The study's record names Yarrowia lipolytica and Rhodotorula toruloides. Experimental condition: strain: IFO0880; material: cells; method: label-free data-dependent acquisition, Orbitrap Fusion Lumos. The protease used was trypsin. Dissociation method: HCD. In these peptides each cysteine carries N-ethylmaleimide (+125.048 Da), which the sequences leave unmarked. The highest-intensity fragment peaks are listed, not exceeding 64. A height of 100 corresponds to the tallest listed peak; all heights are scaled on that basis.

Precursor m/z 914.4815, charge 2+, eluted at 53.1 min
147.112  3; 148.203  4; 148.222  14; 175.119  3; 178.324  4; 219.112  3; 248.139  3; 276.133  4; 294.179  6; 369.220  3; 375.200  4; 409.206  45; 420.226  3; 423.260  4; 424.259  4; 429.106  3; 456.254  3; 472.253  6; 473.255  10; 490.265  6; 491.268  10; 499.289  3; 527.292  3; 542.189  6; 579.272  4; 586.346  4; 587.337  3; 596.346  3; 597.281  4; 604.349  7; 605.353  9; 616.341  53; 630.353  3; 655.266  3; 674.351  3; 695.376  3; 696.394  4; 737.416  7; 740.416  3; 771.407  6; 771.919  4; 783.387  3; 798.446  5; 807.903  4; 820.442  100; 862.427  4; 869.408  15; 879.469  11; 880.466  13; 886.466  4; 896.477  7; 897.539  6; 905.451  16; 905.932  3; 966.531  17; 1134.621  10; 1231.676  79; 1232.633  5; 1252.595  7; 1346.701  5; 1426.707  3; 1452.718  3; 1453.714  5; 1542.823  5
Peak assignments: 175.119 (y_1 +R); 630.353 (y_6); 798.446 (y_8 +PA); 966.531 (y_10 +PA); 1134.621 (y_12 +PA); 1231.676 (y_13 +P); 616.341 (y_13++); 1346.701 (y_14 +D); 1542.823 (y_16 +PV); 771.919 (y_16++); 820.442 (y_17++ +P); 597.281 (b_6); 862.427 (b_9 +PPA); 579.272 (b_6-H2O); 294.179 (internal PPV); 409.206 (internal PPVD)
First choice: TSPPVDPPAPAPAPTLGSR
How sure: firm
Alternative assignments: none close
Chemical formula: C81H130N22O26; Theoretical neutral mass: 1826.9527 Da; Matched intensity: 57%; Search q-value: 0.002; Order not fixed by the main ion series: T1-S2, P4-V5, P8-A9, P10-A11, P12-A13, P14-S18